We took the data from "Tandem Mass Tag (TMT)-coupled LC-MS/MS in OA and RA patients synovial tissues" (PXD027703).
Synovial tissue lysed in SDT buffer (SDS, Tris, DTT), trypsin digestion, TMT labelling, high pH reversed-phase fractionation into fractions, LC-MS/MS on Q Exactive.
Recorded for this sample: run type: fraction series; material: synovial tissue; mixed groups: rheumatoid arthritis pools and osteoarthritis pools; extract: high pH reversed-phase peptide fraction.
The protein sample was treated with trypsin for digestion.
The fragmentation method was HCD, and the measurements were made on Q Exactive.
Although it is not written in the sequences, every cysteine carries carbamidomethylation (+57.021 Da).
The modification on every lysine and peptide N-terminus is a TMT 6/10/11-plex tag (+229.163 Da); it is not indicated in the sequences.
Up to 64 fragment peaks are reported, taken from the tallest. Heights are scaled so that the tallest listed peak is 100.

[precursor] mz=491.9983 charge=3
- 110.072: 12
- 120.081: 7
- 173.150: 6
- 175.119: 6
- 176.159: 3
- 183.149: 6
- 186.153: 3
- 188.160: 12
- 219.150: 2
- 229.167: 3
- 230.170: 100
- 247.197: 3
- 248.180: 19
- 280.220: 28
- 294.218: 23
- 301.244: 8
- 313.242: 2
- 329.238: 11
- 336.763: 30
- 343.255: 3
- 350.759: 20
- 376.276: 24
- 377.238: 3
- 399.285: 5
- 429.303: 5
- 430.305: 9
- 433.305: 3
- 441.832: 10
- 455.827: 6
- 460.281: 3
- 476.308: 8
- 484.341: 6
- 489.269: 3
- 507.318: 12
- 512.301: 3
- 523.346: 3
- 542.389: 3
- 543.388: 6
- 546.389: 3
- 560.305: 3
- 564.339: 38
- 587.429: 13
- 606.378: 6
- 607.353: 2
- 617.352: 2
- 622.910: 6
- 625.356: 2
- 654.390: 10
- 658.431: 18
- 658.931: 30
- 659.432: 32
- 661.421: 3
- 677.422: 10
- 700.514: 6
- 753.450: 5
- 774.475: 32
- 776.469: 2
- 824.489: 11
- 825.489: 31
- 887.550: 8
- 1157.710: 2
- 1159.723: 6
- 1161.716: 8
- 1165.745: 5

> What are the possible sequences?
KLPIGMK (99%)

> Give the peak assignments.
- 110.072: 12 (?)
- 120.081: 7 (?)
- 173.150: 6 (?)
- 175.119: 6 (?)
- 176.159: 3 (?)
- 183.149: 6 (?)
- 186.153: 3 (?)
- 188.160: 12 (?)
- 219.150: 2 (?)
- 229.167: 3 (?)
- 230.170: 100 (intact tag)
- 247.197: 3 (?)
- 248.180: 19 (?)
- 280.220: 28 (?)
- 294.218: 23 (b1++)
- 301.244: 8 (?)
- 313.242: 2 (?)
- 329.238: 11 (?)
- 336.763: 30 (?)
- 343.255: 3 (?)
- 350.759: 20 (b2++)
- 376.276: 24 (y1+)
- 377.238: 3 (?)
- 399.285: 5 (b3++)
- 429.303: 5 (?)
- 430.305: 9 (?)
- 433.305: 3 (?)
- 441.832: 10 (?)
- 455.827: 6 (b4++)
- 460.281: 3 (?)
- 476.308: 8 (?)
- 484.341: 6 (b5++)
- 489.269: 3 (?)
- 507.318: 12 (y2+)
- 512.301: 3 (?)
- 523.346: 3 (?)
- 542.389: 3 (?)
- 543.388: 6 (?)
- 546.389: 3 (?)
- 560.305: 3 (?)
- 564.339: 38 (y3+)
- 587.429: 13 (b1+)
- 606.378: 6 (?)
- 607.353: 2 (?)
- 617.352: 2 (?)
- 622.910: 6 (?)
- 625.356: 2 (?)
- 654.390: 10 (?)
- 658.431: 18 (?)
- 658.931: 30 (?)
- 659.432: 32 (?)
- 661.421: 3 (?)
- 677.422: 10 (y4+)
- 700.514: 6 (b2+)
- 753.450: 5 (?)
- 774.475: 32 (y5+)
- 776.469: 2 (?)
- 824.489: 11 (?)
- 825.489: 31 (?)
- 887.550: 8 (y6+)
- 1157.710: 2 (?)
- 1159.723: 6 (?)
- 1161.716: 8 (?)
- 1165.745: 5 (?)

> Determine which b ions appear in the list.
b1, b2, b3, b4 and b5.